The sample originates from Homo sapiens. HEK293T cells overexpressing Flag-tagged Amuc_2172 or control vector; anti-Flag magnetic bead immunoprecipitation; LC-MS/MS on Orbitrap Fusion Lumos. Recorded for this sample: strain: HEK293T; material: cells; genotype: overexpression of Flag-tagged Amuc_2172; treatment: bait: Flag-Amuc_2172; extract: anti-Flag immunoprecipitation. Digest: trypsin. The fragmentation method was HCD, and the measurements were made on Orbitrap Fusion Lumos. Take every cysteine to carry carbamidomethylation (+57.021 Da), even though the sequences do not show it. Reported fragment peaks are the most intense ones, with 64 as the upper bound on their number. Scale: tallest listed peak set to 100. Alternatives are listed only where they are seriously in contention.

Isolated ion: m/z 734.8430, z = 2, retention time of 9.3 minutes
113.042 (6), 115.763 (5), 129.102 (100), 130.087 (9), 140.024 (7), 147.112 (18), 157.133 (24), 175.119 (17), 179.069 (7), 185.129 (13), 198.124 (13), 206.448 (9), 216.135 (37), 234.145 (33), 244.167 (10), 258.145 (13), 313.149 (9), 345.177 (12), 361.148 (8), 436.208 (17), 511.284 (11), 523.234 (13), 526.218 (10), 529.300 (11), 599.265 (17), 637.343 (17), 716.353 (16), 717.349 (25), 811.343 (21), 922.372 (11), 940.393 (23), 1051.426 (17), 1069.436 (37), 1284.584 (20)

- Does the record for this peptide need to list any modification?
  The answer is no.

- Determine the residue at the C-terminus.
  It is lysine (K).

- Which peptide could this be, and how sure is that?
  LASKEESSNSSDSK
Certainty: 99%

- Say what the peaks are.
  y1-H2O at 129.102 | y1-NH3 at 130.087 | y1 at 147.112 | a2 at 157.133 | b2 at 185.129 | y2-H2O at 216.135 | y2 at 234.145 | a3 at 244.167 | internal KE at 258.145 | internal SKE at 345.177 | y4 at 436.208 | b5-H2O at 511.284 | y5 at 523.234 | y10-H2O^2 at 526.218 | b5 at 529.300 | y11^2 at 599.265 | y8 at 811.343 | y9-H2O at 922.372 | y9 at 940.393 | y10-H2O at 1051.426 | y10 at 1069.436

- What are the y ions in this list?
  y1, y2, y4, y5, y8, y9, y10 and y11.

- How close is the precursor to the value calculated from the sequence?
  By calculation the m/z is 734.8417, which means an error of +1.7 ppm.